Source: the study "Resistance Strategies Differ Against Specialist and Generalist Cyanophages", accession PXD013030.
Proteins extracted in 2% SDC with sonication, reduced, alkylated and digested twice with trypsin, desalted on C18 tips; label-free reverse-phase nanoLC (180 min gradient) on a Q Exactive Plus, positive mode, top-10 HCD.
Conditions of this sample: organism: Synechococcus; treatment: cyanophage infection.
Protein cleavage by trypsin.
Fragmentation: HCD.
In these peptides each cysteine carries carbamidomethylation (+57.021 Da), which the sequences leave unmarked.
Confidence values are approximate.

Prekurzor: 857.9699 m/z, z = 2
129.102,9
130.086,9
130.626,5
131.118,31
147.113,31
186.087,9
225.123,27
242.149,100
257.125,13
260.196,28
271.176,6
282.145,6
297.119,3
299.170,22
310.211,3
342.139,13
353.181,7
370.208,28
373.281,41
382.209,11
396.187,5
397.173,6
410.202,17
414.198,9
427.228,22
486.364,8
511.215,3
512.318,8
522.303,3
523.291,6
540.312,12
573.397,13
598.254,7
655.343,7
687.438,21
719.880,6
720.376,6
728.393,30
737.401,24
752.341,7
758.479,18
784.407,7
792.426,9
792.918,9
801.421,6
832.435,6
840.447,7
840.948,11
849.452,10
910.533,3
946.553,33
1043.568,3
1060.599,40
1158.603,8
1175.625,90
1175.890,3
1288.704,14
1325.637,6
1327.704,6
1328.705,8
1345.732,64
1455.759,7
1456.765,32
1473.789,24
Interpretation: LQQGIDNSTANSILIK (99%)
Elemental formula: C73H127N21O26
Calculated monoisotopic mass: 1713.9261 Da
Precursor error: -0.5 ppm
Bond coverage: 14 of 15
Order not shown by the fragments: S8-T9
Annotated peaks:
147.113  y1
260.196  y2
373.281  y3
486.364  y4
573.397  y5
687.438  y6
758.479  y7
946.553  y9
1060.599  y10
1175.625  y11
1288.704  y12
1345.732  y13
1473.789  y14
737.401  y14²⁺
801.421  y15²⁺
242.149  b2
370.208  b3
427.228  b4
540.312  b5
655.343  b6
129.102  y1-H2O
130.086  y1-NH3
1043.568  y10-NH3
1158.603  y11-NH3
1328.705  y13-NH3
1456.765  y14-NH3
728.393  y14-H2O²⁺
792.426  y15-H2O²⁺
792.918  y15-NH3²⁺
225.123  b2-NH3
353.181  b3-NH3
410.202  b4-NH3
522.303  b5-H2O
523.291  b5-NH3
1325.637  b13-NH3
512.318  a5
849.452  prec-NH3²⁺
186.087  internal QG
257.125  internal QQ
299.170  internal QGI
414.198  internal QGID